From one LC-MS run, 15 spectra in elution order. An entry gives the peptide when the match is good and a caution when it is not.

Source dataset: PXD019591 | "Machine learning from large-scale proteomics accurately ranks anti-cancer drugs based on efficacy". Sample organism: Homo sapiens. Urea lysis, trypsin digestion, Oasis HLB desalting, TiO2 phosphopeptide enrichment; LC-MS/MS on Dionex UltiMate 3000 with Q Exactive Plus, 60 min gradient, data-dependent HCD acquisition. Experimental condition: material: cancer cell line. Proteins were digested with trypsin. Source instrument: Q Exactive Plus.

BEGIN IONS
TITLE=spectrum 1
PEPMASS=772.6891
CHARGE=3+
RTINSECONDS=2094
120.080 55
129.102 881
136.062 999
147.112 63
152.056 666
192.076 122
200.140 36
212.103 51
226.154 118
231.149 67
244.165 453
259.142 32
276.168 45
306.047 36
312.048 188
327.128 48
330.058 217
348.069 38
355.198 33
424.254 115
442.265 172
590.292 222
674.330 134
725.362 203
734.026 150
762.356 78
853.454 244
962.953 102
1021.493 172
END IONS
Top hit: KFSGFSAKPNN(+0.98)S(+79.97)GEAPSSPTPK (confidence 60%); or KFSGFSAKPN(+0.98)NS(+79.97)GEAPSSPTPK (confidence 25%)
Ions assigned, taking the likeliest candidate: 120.080 [immonium F] | 129.102 [y1-H2O] | 147.112 [y1] | 226.154 [y2-H2O] | 244.165 [y2] | 259.142 [b2-NH3] | 276.168 [b2] | 327.128 [internal PNN(+0.98)] | 424.254 [y4-H2O] | 442.265 [y4] | 590.292 [b11²⁺] | 725.362 [b7] | 853.454 [b8]

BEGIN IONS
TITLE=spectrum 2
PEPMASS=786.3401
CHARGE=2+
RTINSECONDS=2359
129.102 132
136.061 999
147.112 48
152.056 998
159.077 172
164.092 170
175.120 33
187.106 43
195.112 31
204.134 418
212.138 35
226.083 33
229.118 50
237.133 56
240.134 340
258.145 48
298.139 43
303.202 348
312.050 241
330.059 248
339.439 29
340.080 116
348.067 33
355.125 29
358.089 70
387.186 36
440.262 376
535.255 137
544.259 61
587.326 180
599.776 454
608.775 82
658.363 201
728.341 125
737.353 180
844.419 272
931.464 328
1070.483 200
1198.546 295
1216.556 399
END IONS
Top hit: ASVES(+79.97)SSGEAFHVGK (confidence 75%); or ASVESS(+79.97)SGEAFHVGK (confidence 25%)
The fragments leave the site open.
Ions assigned, taking the likeliest candidate: 129.102 [y1-H2O] | 147.112 [y1] | 159.077 [b2] | 187.106 [y2-NH3] | 204.134 [y2] | 229.118 [internal VE] | 237.133 [internal HV] | 240.134 [b3-H2O] | 258.145 [b3] | 303.202 [y3] | 387.186 [b4] | 440.262 [y4] | 544.259 [y11-H3PO4²⁺] | 587.326 [y5] | 608.775 [y12-H3PO4²⁺] | 658.363 [y6] | 737.353 [prec-H3PO4²⁺] | 844.419 [y8] | 931.464 [y9] | 1216.556 [y12-H3PO4]

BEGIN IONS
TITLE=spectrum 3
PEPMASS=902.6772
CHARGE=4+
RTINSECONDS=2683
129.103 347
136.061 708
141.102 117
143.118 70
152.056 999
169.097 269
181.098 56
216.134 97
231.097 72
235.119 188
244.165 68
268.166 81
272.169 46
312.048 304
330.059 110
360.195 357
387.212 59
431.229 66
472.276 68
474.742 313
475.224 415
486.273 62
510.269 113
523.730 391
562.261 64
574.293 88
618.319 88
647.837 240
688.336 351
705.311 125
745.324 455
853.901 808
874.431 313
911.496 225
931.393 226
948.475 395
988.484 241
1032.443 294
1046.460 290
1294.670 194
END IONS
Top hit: APVYMPHPETPSKPSPC(+57.02)LVGEASKPPAPSEGS(+79.97)PK selected as M+1 (confidence 45%); or APVYMPHPETPSKPSPC(+57.02)LVGEASKPPAPS(+79.97)EGSPK selected as M+1 (confidence 15%)
The fragments leave the site open.
Ions assigned, taking the likeliest candidate: 129.103 [y1-H2O] | 141.102 [a2] | 169.097 [b2] | 244.165 [y2] | 268.166 [b3] | 431.229 [b4] | 474.742 [y10-H3PO4²⁺] | 523.730 [y10²⁺] | 562.261 [internal PHPET] | 931.393 [y9-H2O] | 948.475 [y10-H3PO4] | 1046.460 [y10]

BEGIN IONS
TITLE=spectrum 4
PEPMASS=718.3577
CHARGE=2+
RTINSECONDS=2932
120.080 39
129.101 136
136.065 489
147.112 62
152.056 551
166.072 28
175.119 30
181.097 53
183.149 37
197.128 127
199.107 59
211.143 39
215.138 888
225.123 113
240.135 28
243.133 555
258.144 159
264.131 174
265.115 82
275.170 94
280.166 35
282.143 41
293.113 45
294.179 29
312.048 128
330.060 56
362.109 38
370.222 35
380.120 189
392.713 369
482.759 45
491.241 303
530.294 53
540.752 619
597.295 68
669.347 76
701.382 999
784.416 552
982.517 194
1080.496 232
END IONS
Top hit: EILPTT(+79.97)PISEQK (confidence 98%)
Precursor mass error: +0.1 ppm; Intensity explained: 73%; Cleavage: one end was not made by the enzyme
Ions assigned: 129.101 [y1-H2O] | 147.112 [y1] | 181.097 [internal PT-H2O] | 183.149 [internal LP-CO] | 199.107 [internal PT] | 211.143 [internal LP] | 215.138 [a2] | 225.123 [b2-H2O] | 243.133 [b2] | 258.144 [y2-NH3] | 275.170 [y2] | 362.109 [internal PTT(+79.97)-H2O] | 380.120 [internal PTT(+79.97)] | 392.713 [y7-H3PO4²⁺] | 491.241 [y4] | 540.752 [y9²⁺] | 597.295 [y10²⁺] | 701.382 [y6] | 784.416 [y7-H3PO4] | 982.517 [y9-H3PO4] | 1080.496 [y9]

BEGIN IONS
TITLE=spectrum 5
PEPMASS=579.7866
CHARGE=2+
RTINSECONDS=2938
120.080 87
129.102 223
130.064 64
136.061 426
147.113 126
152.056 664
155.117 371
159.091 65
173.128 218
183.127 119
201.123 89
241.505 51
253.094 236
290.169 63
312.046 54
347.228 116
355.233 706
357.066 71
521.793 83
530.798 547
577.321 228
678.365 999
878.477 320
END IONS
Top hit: S(+79.97)ISITTESLK (confidence 85%); or SIS(+79.97)ITTESLK (confidence 10%)
The fragments leave the site open.
Precursor mass error: +0.5 ppm; Intensity explained: 52%; Cleavage: one end was not made by the enzyme
Ions assigned, taking the likeliest candidate: 129.102 [y1-H2O] | 147.113 [y1] | 173.128 [internal IS-CO] | 201.123 [internal IS] | 253.094 [a2] | 347.228 [y3] | 530.798 [prec-H3PO4²⁺] | 577.321 [y5] | 678.365 [y6] | 878.477 [y8]

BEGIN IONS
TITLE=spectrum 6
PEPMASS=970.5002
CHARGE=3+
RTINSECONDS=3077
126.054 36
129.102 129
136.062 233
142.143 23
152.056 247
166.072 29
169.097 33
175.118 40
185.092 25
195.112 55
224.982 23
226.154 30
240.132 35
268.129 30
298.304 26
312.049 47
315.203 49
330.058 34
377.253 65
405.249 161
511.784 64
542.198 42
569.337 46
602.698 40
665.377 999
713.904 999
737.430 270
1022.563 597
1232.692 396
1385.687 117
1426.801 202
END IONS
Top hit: S(+79.97)KPSN(+0.98)GLPPSPTPAAPPPLPSTPAPPVTR (confidence 85%)
Precursor mass error: +1.8 ppm; Intensity explained: 79%
Ions assigned: 169.097 [internal PA] | 175.118 [y1] | 185.092 [internal PS] | 195.112 [internal PP] | 226.154 [internal KP] | 240.132 [internal PAA] | 405.249 [internal PPPL] | 511.784 [y10²⁺] | 569.337 [y5] | 665.377 [y13²⁺] | 713.904 [y14²⁺] | 737.430 [y7] | 1022.563 [y10] | 1232.692 [y12] | 1385.687 [b15-H3PO4] | 1426.801 [y14]

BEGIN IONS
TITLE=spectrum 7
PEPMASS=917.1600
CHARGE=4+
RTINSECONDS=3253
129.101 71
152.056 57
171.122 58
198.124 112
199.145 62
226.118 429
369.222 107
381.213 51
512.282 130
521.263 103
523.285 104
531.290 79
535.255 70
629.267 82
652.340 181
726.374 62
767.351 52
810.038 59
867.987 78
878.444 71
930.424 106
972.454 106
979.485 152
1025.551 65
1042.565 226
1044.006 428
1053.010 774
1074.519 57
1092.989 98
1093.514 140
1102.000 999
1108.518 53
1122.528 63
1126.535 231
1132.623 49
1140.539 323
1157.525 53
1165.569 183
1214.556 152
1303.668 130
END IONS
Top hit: AKTQT(+79.97)PPVS(+79.97)PAPQPTEERLPSS(+79.97)PVYEDAASFK (confidence 65%); or AKTQT(+79.97)PPVS(+79.97)PAPQPTEERLPS(+79.97)SPVYEDAASFK (confidence 10%); or AKT(+79.97)QTPPVS(+79.97)PAPQPTEERLPSS(+79.97)PVYEDAASFK (confidence 10%)
The fragments leave the site open.
Ions assigned, taking the likeliest candidate: 129.101 [y1-H2O] | 198.124 [internal PQ-CO] | 226.118 [internal PQ] | 381.213 [y3] | 512.282 [b5-H3PO4] | 523.285 [y5] | 535.255 [b10-H3PO4²⁺] | 629.267 [internal PPVS(+79.97)PA] | 726.374 [internal PTEERL] | 767.351 [y7] | 810.038 [y21³⁺] | 930.424 [y8] | 972.454 [b9-H3PO4] | 1053.010 [y19-H3PO4²⁺] | 1092.989 [y19-H2O²⁺] | 1102.000 [y19²⁺] | 1108.518 [y10-H2O] | 1126.535 [y10] | 1140.539 [b11-H3PO4] | 1157.525 [y20-NH3²⁺] | 1165.569 [y21-H3PO4²⁺] | 1214.556 [y21²⁺]

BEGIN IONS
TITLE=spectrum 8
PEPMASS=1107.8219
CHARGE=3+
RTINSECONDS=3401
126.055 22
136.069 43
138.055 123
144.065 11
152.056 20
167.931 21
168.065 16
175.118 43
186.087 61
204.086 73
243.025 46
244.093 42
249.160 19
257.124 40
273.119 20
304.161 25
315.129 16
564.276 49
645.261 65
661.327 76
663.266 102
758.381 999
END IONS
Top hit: AYDGAGQPSAAYLSMSQGAVANANST(+79.97)PPPYER (confidence 25%); or AYDGAGQPSAAYLSMSQGAVANANS(+79.97)TPPPYER (confidence 20%); or AYDGAGQPS(+79.97)AAYLSMSQGAVANANSTPPPYER (confidence 5%)
The fragments leave the site open.
Ions assigned, taking the likeliest candidate: 175.118 [y1] | 186.087 [internal GQ] | 244.093 [internal DGA] | 257.124 [internal AGQ] | 273.119 [internal SQG] | 304.161 [y2] | 564.276 [y4] | 645.261 [b7-H2O] | 661.327 [y5] | 663.266 [b7] | 758.381 [y6]

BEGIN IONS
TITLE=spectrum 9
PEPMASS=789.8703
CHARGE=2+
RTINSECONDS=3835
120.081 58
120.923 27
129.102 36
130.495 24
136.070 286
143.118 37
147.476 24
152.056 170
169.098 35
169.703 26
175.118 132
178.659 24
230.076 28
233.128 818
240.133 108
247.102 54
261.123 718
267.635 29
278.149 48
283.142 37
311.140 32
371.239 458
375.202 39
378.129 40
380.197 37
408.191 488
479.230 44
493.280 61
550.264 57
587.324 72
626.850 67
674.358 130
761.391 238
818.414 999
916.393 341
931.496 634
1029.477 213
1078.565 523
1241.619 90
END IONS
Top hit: AAPYFLGSSFS(+79.97)PVR (confidence 95%)
Precursor mass error: -1.2 ppm; Intensity explained: 85%; Cleavage: one end was not made by the enzyme
Ions assigned: 120.081 [immonium F] | 169.098 [internal AP] | 175.118 [y1] | 233.128 [internal PY-CO] | 240.133 [b3] | 261.123 [internal PY] | 283.142 [internal YF-CO] | 311.140 [internal YF] | 371.239 [y3] | 408.191 [internal PYF] | 479.230 [internal APYF] | 550.264 [b5] | 587.324 [y5-H3PO4] | 674.358 [y6-H3PO4] | 761.391 [y7-H3PO4] | 818.414 [y8-H3PO4] | 916.393 [y8] | 931.496 [y9-H3PO4] | 1029.477 [y9] | 1078.565 [y10-H3PO4] | 1241.619 [y11-H3PO4]

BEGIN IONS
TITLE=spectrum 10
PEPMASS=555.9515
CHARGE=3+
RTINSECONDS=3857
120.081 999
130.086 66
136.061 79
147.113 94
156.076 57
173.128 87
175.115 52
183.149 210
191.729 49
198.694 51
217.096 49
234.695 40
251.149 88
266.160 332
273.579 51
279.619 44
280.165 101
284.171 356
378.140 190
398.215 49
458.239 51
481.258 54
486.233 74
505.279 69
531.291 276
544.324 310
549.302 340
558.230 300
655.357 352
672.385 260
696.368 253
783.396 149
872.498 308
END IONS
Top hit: PLS(+79.97)PTAFSLQFLHK (confidence 98%)
Precursor mass error: -0.0 ppm; Intensity explained: 81%; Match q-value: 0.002
Ions assigned: 120.081 [immonium F] | 130.086 [y1-NH3] | 147.113 [y1] | 183.149 [a2] | 251.149 [internal LH] | 266.160 [y2-H2O] | 280.165 [b3-H3PO4] | 284.171 [y2] | 378.140 [b3] | 398.215 [internal FLH] | 544.324 [y4] | 549.302 [b6-H3PO4] | 558.230 [b5-H2O] | 655.357 [y5-NH3] | 672.385 [y5] | 696.368 [b7-H3PO4] | 783.396 [b8-H3PO4] | 872.498 [y7]

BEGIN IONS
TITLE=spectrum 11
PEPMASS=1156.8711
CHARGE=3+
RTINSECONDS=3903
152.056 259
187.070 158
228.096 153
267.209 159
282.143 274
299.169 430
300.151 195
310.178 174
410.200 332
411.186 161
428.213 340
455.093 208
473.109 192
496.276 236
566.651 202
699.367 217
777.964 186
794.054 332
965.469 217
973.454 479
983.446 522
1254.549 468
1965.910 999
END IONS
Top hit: EGLQLPS(+79.97)PTATSQLPLESDAVEC(+57.02)LNYQHYK (confidence 45%); or EGLQLPSPTATS(+79.97)QLPLESDAVEC(+57.02)LNYQHYK (confidence 10%)
The fragments leave the site open.
Ions assigned, taking the likeliest candidate: 187.070 [b2] | 282.143 [b3-H2O] | 299.169 [internal GLQ] | 300.151 [b3] | 310.178 [y2] | 410.200 [b4-H2O] | 411.186 [b4-NH3] | 428.213 [b4] | 965.469 [y7] | 983.446 [y16²⁺] | 1254.549 [y9] | 1965.910 [y16]

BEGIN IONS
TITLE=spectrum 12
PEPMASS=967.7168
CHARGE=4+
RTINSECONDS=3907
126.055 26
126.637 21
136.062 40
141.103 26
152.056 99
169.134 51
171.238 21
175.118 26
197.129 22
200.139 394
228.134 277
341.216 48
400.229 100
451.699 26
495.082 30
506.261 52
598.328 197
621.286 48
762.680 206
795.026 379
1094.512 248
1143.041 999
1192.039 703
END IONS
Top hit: NIIGDISTSTVSTPVPPPVDDTWLQSASSHS(+79.97)PTPQR (confidence 45%)
Ions assigned: 169.134 [internal PV-CO] | 175.118 [y1] | 197.129 [internal PV] | 200.139 [a2] | 228.134 [b2] | 341.216 [b3] | 400.229 [y3] | 451.699 [y7²⁺] | 506.261 [internal PPPVD] | 598.328 [y5] | 621.286 [internal PPPVDD] | 762.680 [y20³⁺] | 795.026 [y21³⁺] | 1094.512 [y20-H3PO4²⁺] | 1143.041 [y21-H3PO4²⁺] | 1192.039 [y21²⁺]

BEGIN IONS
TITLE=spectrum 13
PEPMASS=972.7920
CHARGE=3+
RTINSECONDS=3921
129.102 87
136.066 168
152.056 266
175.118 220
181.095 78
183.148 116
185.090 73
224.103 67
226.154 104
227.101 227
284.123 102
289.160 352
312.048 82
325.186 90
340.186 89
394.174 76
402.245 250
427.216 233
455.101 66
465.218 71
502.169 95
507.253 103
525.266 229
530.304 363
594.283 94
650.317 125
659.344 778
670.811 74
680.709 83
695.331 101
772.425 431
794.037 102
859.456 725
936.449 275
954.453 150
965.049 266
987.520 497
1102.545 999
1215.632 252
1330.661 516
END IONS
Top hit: GAGPELSTGPSPGS(+79.97)PTLDIDQSIEQLNR (confidence 70%); or GAGPELSTGPS(+79.97)PGSPTLDIDQSIEQLNR (confidence 15%)
The fragments leave the site open.
Ions assigned, taking the likeliest candidate: 175.118 [y1] | 185.090 [internal PS] | 227.101 [internal PE] | 284.123 [internal GPE] | 289.160 [y2] | 340.186 [internal PEL] | 394.174 [b5-H2O] | 402.245 [y3] | 427.216 [internal PELS] | 507.253 [b6-H2O] | 525.266 [b6] | 530.304 [y4] | 594.283 [b7-H2O] | 659.344 [y5] | 695.331 [b8-H2O] | 772.425 [y6] | 859.456 [y7] | 936.449 [b11-H2O] | 954.453 [b11] | 987.520 [y8] | 1102.545 [y9] | 1215.632 [y10] | 1330.661 [y11]

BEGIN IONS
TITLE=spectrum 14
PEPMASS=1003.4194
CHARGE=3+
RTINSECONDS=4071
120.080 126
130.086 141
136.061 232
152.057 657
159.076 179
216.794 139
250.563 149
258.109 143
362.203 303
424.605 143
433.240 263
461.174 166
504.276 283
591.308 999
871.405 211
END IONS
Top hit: SADDLMSIDLAEQMANDS(+79.97)DDSISAATNK (confidence 20%); or SADDLMS(+79.97)IDLAEQMANDSDDSISAATNK (confidence 20%); or SADDLMSIDLAEQMANDSDDS(+79.97)ISAATNK (confidence 15%)
The fragments leave the site open.
Ions assigned, taking the likeliest candidate: 130.086 [y1-NH3] | 159.076 [b2] | 258.109 [internal EQ] | 362.203 [y3] | 433.240 [y4] | 504.276 [y5] | 591.308 [y6]

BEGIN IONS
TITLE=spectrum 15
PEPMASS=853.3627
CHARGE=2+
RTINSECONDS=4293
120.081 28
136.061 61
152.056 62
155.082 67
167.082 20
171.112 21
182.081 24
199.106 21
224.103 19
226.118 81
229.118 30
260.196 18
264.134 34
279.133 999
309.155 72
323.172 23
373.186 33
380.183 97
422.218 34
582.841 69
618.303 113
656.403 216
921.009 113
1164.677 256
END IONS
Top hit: IDQGDLMT(+79.97)PQFTPY (confidence 70%)
Ions assigned: 120.081 [immonium F] | 171.112 [internal TP-CO] | 182.081 [y1] | 199.106 [internal TP] | 226.118 [internal PQ] | 229.118 [b2] | 279.133 [y2] | 373.186 [internal PQF] | 380.183 [y3]